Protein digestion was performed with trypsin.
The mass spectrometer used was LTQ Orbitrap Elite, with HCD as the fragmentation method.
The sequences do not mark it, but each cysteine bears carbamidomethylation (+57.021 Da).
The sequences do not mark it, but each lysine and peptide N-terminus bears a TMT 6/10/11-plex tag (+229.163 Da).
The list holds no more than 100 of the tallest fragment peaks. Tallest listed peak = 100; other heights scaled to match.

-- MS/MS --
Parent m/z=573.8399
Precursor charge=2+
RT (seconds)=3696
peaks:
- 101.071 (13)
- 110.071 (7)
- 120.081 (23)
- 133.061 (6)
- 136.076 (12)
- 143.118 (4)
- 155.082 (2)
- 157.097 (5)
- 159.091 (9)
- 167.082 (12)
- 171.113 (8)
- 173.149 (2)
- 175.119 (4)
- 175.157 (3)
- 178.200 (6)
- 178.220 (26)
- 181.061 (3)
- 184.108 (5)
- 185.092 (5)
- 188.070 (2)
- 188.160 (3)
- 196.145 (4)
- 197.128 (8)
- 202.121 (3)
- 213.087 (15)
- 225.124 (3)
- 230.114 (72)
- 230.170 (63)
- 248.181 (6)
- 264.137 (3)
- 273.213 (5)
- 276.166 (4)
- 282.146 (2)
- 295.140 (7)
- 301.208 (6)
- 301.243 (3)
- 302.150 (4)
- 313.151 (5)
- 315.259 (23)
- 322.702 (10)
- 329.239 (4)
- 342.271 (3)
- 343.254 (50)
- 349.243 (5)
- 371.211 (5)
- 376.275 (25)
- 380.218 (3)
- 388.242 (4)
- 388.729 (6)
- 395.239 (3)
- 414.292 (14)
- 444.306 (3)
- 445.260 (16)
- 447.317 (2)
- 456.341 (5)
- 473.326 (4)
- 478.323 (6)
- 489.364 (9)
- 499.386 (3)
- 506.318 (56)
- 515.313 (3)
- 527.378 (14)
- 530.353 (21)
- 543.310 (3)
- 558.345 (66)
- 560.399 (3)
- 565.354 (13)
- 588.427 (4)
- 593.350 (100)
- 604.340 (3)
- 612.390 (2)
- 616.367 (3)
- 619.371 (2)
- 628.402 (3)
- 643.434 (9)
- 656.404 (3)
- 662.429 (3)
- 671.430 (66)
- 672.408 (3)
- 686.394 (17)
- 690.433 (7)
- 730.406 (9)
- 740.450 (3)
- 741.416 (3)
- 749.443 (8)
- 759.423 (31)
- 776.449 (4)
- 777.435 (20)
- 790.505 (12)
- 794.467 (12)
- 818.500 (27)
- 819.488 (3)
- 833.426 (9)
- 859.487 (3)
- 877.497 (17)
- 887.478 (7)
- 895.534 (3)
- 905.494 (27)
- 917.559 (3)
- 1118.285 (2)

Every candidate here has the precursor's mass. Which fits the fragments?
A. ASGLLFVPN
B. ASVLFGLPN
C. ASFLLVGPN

ASGLLFVPN, option A.

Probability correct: 0.99
Peaks accounted for: 230.114 y2; 558.345 b4; 671.430 b5; 230.170 tag ion; 818.500 b6; 120.081 Imm-F; 530.353 a4; 445.260 b3; 213.087 y2-NH3; 790.505 a6; 643.434 a5; 301.208 b1; 133.061 y1; 273.213 a1; 388.242 b2; 917.559 b7